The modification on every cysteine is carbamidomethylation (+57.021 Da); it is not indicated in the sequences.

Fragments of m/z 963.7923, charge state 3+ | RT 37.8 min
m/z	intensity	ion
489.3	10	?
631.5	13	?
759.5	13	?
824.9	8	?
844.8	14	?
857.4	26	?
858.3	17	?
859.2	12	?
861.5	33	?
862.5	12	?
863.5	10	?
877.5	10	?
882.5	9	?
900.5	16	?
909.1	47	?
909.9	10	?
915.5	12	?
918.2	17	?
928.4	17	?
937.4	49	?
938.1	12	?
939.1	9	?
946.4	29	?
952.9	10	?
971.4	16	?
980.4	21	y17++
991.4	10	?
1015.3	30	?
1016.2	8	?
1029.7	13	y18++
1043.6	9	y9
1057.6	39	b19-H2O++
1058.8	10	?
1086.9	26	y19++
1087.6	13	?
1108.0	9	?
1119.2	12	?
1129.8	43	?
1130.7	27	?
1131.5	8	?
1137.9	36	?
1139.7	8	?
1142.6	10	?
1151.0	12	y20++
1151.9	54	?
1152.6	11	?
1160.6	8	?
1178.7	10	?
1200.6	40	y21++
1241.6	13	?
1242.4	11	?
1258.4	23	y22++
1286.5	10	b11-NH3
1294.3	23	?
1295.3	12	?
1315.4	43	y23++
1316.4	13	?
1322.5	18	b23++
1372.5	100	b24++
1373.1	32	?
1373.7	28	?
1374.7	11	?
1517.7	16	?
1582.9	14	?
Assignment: FINDVENVENEMLEGIVDAHPDYVK
Chance of being right: 0.99
Mods: none | Calculated monoisotopic mass: 2888.3538 Da | Intensity explained: 28% | Bond coverage: 10 of 24 | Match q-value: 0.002 | Neutral mass: 2888.355 Da | Order not shown by the fragments: F1-I2, E9-I16, V17-Y23

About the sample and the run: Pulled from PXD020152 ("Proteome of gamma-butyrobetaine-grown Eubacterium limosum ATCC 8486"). Organism: Eubacterium limosum. Sample conditions: strain: ATCC 8486; genome: CP019962.1; material: cells; treatment: gamma-butyrobetaine as growth substrate; dose: 50 mM; medium: defined anaerobic low salt medium. Proteins were digested with trypsin. Acquired on Orbitrap Fusion. Fragment tolerance: 0.5 m/z.